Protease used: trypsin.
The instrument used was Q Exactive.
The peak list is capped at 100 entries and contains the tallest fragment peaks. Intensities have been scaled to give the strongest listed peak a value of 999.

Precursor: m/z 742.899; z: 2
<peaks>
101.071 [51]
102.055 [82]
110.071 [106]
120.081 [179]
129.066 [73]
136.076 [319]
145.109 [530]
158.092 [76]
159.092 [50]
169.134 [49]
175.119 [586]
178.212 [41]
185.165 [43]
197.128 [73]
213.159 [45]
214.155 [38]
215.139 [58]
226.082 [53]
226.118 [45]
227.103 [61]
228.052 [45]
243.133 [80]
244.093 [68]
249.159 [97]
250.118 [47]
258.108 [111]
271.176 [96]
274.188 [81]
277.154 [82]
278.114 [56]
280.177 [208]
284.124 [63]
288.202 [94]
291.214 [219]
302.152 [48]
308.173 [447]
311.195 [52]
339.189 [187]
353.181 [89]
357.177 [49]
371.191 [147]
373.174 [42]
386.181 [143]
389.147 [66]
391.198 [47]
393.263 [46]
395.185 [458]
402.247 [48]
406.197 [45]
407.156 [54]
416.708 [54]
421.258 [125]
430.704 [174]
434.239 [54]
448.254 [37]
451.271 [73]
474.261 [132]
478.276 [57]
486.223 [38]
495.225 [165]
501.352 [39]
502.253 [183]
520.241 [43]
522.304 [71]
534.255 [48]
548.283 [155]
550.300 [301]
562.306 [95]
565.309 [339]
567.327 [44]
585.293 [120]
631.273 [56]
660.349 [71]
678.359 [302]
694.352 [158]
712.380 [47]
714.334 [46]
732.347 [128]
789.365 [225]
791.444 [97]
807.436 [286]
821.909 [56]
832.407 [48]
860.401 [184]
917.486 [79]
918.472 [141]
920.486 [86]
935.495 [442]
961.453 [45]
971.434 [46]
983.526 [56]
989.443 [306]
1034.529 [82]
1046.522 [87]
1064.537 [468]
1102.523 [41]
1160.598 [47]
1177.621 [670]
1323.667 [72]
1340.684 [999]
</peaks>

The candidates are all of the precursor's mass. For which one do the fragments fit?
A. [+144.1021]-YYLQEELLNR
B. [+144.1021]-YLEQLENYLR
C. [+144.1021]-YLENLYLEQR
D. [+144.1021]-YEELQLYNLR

It is B, [+144.1021]-YLEQLENYLR. Matched fragment ions of the b and y series: 5 for A, 16 for B, 7 for C and 7 for D.

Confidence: near certain, 99%
Annotation:
imm. Q	101.071
imm. E	102.055
imm. Y	136.076
tag ion	145.109
y1-NH3	158.092
y1	175.119
int(LE-CO)	215.139
int(EN-H2O)	226.082
int(LE)	243.133
int(EN)	244.093
int(YL-CO)	249.159
int(NY-CO)	250.118
int(EQ)	258.108
y2-NH3	271.176
int(YL)	277.154
int(NY)	278.114
a1	280.177
y2	288.202
b1	308.173
int(LEQ-H2O)	353.181
int(LEN)	357.177
int(LEQ)	371.191
int(ENY-H2O)	389.147
int(NYL)	391.198
a2	393.263
int(ENY)	407.156
b2	421.258
y3-NH3	434.239
y3	451.271
int(LENY)	520.241
a3	522.304
y4-NH3	548.283
b3	550.300
y4	565.309
b4-H2O	660.349
b4	678.359
y5	694.352
b5	791.444
y6	807.436
y7-H2O	917.486
y7-NH3	918.472
b6	920.486
y7	935.495
b7	1034.529
y8-H2O	1046.522
y8	1064.537
y9-NH3	1160.598
y9	1177.621